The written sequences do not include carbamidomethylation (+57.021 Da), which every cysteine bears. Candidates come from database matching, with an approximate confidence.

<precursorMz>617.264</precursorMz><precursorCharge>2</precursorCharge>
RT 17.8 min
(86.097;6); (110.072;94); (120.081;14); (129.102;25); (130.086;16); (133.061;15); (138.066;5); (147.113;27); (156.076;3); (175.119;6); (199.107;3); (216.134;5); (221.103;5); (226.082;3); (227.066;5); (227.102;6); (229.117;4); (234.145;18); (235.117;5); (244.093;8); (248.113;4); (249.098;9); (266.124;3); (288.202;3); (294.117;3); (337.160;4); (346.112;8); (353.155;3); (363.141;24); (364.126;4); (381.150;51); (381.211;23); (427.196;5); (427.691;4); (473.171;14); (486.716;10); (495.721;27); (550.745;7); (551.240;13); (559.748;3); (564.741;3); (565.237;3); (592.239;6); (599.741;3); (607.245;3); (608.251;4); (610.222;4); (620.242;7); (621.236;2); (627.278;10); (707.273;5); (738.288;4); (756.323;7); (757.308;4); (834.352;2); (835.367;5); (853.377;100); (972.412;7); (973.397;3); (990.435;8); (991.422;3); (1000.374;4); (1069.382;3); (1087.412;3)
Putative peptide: DQHPEMDFSK
Conf.: near certain
Modified residues: none; Chemical formula: C52H76N14O19S; Theoretical neutral mass: 1232.5132 Da; Matched intensity: 84%; From protein: Nuclear migration protein nudC (NUDC, Q9Y266); Location: 318-327; Observed mass: 1232.513 Da
Matched peaks: 110.07 -> immonium H, 120.08 -> immonium F, 129.10 -> y1-H2O, 130.09 -> y1-NH3, 147.11 -> y1, 199.11 -> PE-CO internal, 216.13 -> y2-H2O, 226.08 -> b2-H2O, 227.07 -> b2-NH3, 227.10 -> PE internal, 234.15 -> y2, 235.12 -> HP internal, 244.09 -> b2, 266.12 -> QH internal, 353.16 -> a3, 363.14 -> b3-H2O, 364.13 -> b3-NH3, 381.15 -> b3, 381.21 -> y3, 427.20 -> y7 2+, 473.17 -> PEMD internal, 486.72 -> y8-H2O 2+, 495.72 -> y8 2+, 550.75 -> y9-H2O 2+, 551.24 -> y9-NH3 2+, 559.75 -> y9 2+, 607.25 -> b5, 608.25 -> prec-H2O 2+, 620.24 -> PEMDF internal, 627.28 -> y5, 707.27 -> PEMDFS internal, 738.29 -> b6, 756.32 -> y6, 835.37 -> y7-H2O, 853.38 -> y7, 972.41 -> y8-H2O, 973.40 -> y8-NH3, 990.44 -> y8, 1000.37 -> b8, 1087.41 -> b9

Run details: The sample was sourced from Homo sapiens. Experimental condition: run type: fraction series; strain: Hep3B; material: cells; health: hepatocellular carcinoma; method: Q Exactive, data-dependent LC-MS/MS; fraction: fraction 17. Fragmentation was done with HCD.